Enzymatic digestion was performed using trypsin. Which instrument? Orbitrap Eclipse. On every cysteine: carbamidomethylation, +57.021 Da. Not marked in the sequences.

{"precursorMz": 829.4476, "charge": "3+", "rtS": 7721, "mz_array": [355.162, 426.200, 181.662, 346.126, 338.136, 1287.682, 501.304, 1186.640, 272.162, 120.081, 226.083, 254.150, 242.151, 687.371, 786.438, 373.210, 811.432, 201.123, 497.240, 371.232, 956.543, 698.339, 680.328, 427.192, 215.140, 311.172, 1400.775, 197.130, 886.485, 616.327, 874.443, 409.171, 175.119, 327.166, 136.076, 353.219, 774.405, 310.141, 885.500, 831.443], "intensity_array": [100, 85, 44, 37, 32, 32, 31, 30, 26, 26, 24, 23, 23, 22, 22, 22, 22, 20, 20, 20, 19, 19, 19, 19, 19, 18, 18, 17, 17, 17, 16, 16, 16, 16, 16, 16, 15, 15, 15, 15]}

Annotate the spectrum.
| m/z | ion |
|---|---|
| 373.21 | y(3) +PEK |
| 501.30 | y(4) +K |
| 616.33 | y(5) +D |
| 687.37 | y(6) +A |
| 786.44 | y(7) +V |
| 885.50 | y(8) +V |
| 956.54 | y(9) +A |
| 1186.64 | y(11) +TE |
| 1287.68 | y(12) +T |
| 1400.78 | y(13) +L |
| 242.15 | b(2) +LQ |
| 886.49 | y(17)-NH3++ |
| 254.15 | int ASI-H2O |
| 272.16 | int ASI |
| 120.08 | imm(F) |

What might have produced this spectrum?
1. LQNAASIAGLFLTTEAVVADKPEK [0.90]

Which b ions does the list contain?
b2.

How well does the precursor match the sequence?
Compared with the calculated m/z (829.4549), the error amounts to -8.8 ppm.